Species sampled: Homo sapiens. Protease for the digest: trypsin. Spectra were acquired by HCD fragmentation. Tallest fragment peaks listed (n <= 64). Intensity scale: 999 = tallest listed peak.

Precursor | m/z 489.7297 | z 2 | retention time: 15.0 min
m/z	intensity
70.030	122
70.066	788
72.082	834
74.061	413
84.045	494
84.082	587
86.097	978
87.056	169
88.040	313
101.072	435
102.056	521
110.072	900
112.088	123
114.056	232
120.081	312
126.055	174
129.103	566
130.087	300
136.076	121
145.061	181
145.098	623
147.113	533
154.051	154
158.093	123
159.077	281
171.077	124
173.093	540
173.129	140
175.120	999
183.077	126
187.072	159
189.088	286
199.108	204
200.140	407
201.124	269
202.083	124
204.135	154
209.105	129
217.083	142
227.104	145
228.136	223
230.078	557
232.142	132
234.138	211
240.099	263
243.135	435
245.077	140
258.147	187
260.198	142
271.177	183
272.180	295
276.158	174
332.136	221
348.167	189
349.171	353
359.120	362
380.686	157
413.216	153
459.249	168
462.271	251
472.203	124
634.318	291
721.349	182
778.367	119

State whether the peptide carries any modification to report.
Yes (acetylation on the N-terminus).

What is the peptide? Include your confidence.
1) [Acetyl]-ASGSGDSVTR, confident

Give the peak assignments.
175.120  y1
462.271  y4
634.318  y6
721.349  y7
778.367  y8
114.056  b1
158.093  y1-NH3
380.686  y8-H2O++
183.077  b2-H2O
240.099  b3-H2O
173.093  a2
202.083  internal GSG
72.082  imm(V)
74.061  imm(T)
88.040  imm(D)
112.088  imm(R-NH3)